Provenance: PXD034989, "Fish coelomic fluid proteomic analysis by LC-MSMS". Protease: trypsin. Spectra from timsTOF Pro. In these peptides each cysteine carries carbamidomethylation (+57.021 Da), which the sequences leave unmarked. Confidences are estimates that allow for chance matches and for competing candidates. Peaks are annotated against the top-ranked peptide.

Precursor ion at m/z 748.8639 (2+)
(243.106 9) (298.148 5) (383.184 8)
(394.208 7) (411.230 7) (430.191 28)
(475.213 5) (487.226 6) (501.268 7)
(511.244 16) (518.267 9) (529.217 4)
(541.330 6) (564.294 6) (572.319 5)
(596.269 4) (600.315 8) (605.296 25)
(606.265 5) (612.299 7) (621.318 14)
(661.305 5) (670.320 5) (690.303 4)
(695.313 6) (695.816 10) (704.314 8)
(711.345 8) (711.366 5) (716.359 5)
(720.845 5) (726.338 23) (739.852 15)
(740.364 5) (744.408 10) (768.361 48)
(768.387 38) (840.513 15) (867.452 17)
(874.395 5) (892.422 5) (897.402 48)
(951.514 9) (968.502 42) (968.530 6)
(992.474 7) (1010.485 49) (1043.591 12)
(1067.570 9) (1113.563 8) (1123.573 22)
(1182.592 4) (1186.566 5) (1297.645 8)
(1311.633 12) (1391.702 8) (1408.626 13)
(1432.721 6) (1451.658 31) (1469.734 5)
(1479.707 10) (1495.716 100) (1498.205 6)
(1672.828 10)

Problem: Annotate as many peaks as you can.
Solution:
518.27,y4
605.30,y5
768.36,y6
897.40,y7
1010.49,y8
1123.57,y9
1311.63,y11
243.11,b3
487.23,b5
600.32,b6
892.42,b8
992.47,y8-H2O
711.35,b7-H2O
572.32,a6
739.85,p-H2O^2

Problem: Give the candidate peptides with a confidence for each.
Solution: GQGMLLEYSTNQR (very high)

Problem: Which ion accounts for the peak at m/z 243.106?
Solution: The ion at m/z 243.106 is b3, corresponding to the first 3 residues (GQG), charge 1+.

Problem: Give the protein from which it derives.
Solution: Amino acid transporter heavy chain SLC3A1 (slc3a1, A0A8C2L802, Cyprinus carpio), residues 640 to 652; the same sequence is also encoded elsewhere (other genes: 4).